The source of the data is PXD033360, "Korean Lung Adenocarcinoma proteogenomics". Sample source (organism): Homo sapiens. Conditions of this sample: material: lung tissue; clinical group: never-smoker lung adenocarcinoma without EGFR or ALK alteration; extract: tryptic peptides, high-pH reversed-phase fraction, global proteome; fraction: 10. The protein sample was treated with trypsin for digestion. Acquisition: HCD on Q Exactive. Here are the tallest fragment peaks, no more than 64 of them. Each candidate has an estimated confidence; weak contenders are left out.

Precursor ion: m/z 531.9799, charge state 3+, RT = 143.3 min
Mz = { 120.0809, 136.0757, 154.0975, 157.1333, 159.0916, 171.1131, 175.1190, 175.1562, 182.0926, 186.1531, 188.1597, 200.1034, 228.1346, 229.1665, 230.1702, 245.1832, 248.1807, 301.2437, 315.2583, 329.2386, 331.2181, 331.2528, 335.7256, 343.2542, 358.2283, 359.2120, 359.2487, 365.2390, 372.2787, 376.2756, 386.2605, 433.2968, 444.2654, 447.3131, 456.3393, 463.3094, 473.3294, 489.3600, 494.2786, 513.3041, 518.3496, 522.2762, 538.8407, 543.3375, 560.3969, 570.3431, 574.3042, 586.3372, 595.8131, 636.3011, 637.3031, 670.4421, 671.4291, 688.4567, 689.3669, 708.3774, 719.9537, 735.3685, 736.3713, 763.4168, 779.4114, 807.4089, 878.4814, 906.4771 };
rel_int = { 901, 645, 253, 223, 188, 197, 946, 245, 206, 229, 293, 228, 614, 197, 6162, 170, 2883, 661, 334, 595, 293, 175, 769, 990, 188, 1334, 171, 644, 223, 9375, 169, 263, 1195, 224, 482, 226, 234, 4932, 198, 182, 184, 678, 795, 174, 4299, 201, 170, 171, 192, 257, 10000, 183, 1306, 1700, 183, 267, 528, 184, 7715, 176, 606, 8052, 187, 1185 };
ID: (+229.16)-EYDVAVQAIK(+229.16)
Certainty: almost certain
Modified residues: a TMT 6/10/11-plex tag on the N-terminus and a TMT 6/10/11-plex tag on K10
Molecular formula: C67[13C]8H122N14[15N]2O21
Monoisotopic mass: 1592.9180 Da
Matched intensity: 78%
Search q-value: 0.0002
Source protein: Cohesin subunit SA-2 (STAG2, Q8N3U4)
Position in protein: 383-392
Taxon: Homo sapiens
Measured neutral mass: 1592.918 Da
Annotated peaks: imm(Y) at 136.0757 | int(VA) at 171.1131 | int(QA) at 200.1034 | int(VQ) at 228.1346 | cleaved tag at 230.1702 | y(2)^2+ at 245.1832 | a(1) at 331.2181 | b(1) at 359.2120 | y(1)-NH3 at 359.2487 | y(1) at 376.2756 | y(2) at 489.3600 | a(2) at 494.2786 | b(2) at 522.2762 | y(3) at 560.3969 | b(3) at 637.3031 | y(4)-H2O at 670.4421 | y(4)-NH3 at 671.4291 | y(4) at 688.4567 | a(4) at 708.3774 | b(4) at 736.3713 | a(5) at 779.4114 | b(5) at 807.4089 | a(6) at 878.4814 | b(6) at 906.4771